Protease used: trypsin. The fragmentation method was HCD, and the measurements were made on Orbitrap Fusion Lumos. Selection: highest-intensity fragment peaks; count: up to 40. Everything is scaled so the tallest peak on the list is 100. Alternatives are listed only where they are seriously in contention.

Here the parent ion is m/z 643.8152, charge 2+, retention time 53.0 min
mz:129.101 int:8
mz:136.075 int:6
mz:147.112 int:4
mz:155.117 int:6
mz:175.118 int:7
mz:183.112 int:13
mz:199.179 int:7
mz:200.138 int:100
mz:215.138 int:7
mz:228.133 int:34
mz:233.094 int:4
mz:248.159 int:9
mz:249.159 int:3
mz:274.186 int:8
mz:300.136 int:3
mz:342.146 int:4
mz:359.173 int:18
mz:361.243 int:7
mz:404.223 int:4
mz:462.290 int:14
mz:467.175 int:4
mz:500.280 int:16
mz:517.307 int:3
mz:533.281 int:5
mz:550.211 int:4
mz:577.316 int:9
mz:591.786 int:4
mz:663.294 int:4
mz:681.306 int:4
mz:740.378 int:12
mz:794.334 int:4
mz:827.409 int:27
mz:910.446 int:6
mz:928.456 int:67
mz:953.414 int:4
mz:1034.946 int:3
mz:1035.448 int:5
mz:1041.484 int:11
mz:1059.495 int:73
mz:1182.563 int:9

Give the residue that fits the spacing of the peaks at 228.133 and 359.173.
Observed 131.040, residue mass 131.040, matched to methionine (M).

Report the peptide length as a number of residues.
11 residues long.

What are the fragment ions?
- 200.14: a2+
- 1059.50: y9+
- 928.46: y8+
- 228.13: b2+
- 827.41: y7+
- 359.17: b3+
- 462.29: y4+
- 740.38: y6+
- 1041.48: y9-H2O+
- 248.16: y2+
- 577.32: y5+
- 129.10: y1-H2O+
- 361.24: y3+
- 215.14: TL internal
- 136.08: imm Y
- 910.45: y8-H2O+
- 467.18: TSYD internal
- 147.11: y1+
- 233.09: MT internal
- 342.15: b3-NH3+

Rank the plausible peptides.
NLMTSYDTLTK [99%]

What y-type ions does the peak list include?
y1, y2, y3, y4, y5, y6, y7, y8 and y9.